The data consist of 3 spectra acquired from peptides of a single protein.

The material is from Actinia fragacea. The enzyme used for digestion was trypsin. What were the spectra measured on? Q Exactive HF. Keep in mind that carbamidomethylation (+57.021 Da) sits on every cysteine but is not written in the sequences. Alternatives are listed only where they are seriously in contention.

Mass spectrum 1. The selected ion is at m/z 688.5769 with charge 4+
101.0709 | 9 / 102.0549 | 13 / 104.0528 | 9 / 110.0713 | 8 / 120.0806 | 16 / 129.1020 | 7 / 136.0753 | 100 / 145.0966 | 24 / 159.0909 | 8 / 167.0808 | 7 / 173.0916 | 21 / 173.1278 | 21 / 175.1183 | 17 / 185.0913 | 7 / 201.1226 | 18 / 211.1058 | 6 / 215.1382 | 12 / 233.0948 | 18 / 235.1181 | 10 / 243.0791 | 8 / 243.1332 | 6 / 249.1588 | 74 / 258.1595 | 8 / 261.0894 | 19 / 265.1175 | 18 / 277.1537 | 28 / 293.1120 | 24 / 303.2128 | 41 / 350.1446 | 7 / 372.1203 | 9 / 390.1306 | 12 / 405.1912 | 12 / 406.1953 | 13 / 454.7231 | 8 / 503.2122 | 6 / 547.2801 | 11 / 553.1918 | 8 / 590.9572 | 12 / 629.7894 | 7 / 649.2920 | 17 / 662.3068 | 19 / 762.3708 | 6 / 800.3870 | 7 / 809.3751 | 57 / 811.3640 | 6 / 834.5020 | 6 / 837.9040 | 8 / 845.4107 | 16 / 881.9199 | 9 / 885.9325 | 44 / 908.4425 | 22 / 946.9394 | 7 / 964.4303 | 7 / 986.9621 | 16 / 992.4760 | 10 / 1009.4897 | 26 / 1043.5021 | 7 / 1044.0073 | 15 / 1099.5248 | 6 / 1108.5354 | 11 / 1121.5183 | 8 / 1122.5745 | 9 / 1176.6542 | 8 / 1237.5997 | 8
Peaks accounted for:
y1 +R 175.12
y2 +K 303.21
y4 +ED 547.28
y5 +D 662.31
y6 +F 809.38
y6 2+ 405.19
y7 +V 908.44
y7 2+ 454.72
y8 +T 1009.49
y9 +I 1122.57
y10 +D 1237.60
y15 2+ 885.93
y15 3+ 590.96
y17 2+ +SD 986.96
y18 2+ +I 1043.50
b2 +IY 277.15
b3 +E 406.20
a2 249.16
internal IS-CO 173.13
internal IS 201.12
internal IT 215.14
internal EM-CO 233.09
internal PH 235.12
internal EM-H2O 243.08
internal EI 243.13
internal EM 261.09
internal YE-CO 265.12
internal YE 293.11
internal DPH 350.14
internal EME-H2O 372.12
internal EME 390.13
internal EMEI 503.21
internal YEME 553.19
internal PHDALD 649.29
E immonium 102.05
M immonium 104.05
H immonium 110.07
F immonium 120.08
Y immonium 136.08
y18 2+ M+1 1044.01
Potential peptides:
1) IYEMEISDPHDALDITVFDEDKR (0.99)

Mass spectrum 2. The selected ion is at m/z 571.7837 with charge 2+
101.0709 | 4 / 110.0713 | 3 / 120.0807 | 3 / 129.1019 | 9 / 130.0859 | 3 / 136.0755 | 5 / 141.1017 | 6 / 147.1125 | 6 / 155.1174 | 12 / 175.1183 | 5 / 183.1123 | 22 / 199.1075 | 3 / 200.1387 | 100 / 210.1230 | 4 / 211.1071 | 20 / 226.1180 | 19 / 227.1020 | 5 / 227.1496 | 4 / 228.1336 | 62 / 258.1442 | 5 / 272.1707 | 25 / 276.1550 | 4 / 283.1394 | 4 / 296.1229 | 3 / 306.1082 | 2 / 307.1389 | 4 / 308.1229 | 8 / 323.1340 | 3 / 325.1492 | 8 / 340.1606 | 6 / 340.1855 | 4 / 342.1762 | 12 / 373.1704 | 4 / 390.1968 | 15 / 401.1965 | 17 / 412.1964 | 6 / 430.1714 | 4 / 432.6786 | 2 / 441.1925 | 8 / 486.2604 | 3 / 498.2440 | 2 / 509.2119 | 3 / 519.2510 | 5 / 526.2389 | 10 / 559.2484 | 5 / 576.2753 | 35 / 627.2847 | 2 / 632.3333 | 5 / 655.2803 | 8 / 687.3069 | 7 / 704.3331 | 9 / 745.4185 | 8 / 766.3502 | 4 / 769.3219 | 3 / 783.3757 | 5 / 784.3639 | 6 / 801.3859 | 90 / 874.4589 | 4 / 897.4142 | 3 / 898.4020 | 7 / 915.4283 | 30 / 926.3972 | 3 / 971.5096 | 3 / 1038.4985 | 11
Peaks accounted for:
y1 +K 147.11
y2 +E 276.16
y3 +N 390.20
y4 +W 576.28
y5 +Q 704.33
y6 +P 801.39
y6 2+ 401.20
y7 +N 915.43
b2 +NL 228.13
b3 +N 342.18
y1-H2O 129.10
y1-NH3 130.09
y2-H2O 258.14
y3-NH3 373.17
y4-NH3 559.25
y5-NH3 687.31
y6-H2O 783.38
y6-NH3 784.36
y7-H2O 897.41
y7-NH3 898.40
b2-H2O 210.12
b2-NH3 211.11
b3-NH3 325.15
a2 200.14
internal PQ 226.12
internal NPQ 340.16
internal PQW 412.20
internal WNE 430.17
internal NPQW 526.24
internal PQWNE 655.28
Q immonium 101.07
Potential peptides:
1) NLNPQWNEK (0.99)

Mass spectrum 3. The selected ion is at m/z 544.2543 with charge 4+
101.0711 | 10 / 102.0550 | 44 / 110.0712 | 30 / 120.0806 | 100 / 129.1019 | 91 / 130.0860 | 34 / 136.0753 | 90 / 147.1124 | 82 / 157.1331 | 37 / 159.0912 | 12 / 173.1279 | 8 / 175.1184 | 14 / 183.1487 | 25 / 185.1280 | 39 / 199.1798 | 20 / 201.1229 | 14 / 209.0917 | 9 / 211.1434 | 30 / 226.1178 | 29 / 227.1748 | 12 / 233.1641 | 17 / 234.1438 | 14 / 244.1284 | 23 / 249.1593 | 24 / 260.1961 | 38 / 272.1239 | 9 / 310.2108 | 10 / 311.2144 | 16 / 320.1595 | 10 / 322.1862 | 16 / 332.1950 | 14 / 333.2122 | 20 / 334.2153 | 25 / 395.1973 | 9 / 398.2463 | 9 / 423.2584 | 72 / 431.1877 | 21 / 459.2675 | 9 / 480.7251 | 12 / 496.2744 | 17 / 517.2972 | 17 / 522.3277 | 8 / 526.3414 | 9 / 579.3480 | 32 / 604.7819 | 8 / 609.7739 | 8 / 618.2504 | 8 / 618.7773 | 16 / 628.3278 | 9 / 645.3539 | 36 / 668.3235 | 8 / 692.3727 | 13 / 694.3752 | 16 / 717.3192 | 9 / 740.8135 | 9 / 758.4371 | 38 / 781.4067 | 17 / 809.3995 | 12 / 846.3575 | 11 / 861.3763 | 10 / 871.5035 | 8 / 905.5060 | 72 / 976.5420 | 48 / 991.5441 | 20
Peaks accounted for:
y1 +K 147.11
y2 +L 260.20
y3 +Y 423.26
y4 +V 522.33
y5 +G 579.35
y6 +D 694.38
y7 +D 809.40
b2 +DK 244.13
b7 861.38
b7 2+ 431.19
b8 2+ +V 480.73
b10 2+ +EF 618.78
b12 2+ +ED 740.81
y1-H2O 129.10
y1-NH3 130.09
b2-H2O 226.12
b5-H2O 2+ 272.12
b10-H2O 2+ 609.77
internal GVY 320.16
E immonium 102.06
H immonium 110.07
F immonium 120.08
Y immonium 136.08
Potential peptides:
1) DKTDTYHVEFEDDGVYLK (0.99)

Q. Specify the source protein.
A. Multiple C2 and transmembrane domain-containing protein 1-like isoform X1 (LOC116295532, A0A6P8HV89, Actinia tenebrosa).

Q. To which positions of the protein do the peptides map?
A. DKTDTYHVEFEDDGVYLK (95-112), NLNPQWNEK (142-150), IYEMEISDPHDALDITVFDEDKR (460-482).

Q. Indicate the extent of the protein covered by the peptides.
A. That is 50 of 786 residues, so 6%.